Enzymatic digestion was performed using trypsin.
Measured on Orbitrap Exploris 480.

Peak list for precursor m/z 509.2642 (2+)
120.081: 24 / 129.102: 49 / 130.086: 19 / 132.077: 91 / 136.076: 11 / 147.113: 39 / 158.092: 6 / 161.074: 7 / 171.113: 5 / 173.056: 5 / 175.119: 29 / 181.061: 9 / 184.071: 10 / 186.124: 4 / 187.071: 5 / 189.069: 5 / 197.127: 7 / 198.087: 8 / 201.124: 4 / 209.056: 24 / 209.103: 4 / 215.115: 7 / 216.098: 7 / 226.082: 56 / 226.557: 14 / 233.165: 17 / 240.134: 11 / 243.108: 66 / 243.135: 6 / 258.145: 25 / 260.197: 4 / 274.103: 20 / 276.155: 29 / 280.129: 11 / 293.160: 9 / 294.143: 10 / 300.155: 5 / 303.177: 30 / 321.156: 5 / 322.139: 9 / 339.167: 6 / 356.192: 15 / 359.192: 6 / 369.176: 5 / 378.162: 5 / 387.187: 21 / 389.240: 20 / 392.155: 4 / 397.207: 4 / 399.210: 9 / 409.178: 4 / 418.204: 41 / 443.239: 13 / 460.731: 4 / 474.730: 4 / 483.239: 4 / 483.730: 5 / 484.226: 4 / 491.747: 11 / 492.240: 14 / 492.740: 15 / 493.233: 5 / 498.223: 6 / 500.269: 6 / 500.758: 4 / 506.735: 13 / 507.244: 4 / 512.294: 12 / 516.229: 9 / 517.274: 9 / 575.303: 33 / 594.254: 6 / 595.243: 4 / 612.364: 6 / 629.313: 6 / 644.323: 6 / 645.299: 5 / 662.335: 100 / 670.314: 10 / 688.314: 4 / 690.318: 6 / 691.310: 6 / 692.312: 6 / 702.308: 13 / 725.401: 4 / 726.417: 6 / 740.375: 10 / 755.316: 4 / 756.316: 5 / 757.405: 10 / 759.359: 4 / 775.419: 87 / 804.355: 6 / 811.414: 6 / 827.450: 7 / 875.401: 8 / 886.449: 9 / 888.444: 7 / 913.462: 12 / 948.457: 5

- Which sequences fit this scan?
  NQLSGEIEK
Estimated confidence: high

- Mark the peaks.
  147.113 = y(1); 276.155 = y(2); 389.240 = y(3); 575.303 = y(5); 662.335 = y(6); 775.419 = y(7); 243.108 = b(2); 356.192 = b(3); 129.102 = y(1)-H2O; 130.086 = y(1)-NH3; 258.145 = y(2)-H2O; 500.269 = y(4)-H2O; 644.323 = y(6)-H2O; 757.405 = y(7)-H2O; 886.449 = y(8)-NH3; 443.239 = y(8)-H2O++; 226.082 = b(2)-NH3; 339.167 = b(3)-NH3; 215.115 = a(2); 274.103 = internal SGE; 300.155 = internal GEI; 387.187 = internal LSGE

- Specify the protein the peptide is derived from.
  S-layer protein (Ferpe_0779, H9UBK3), residues 276 to 284.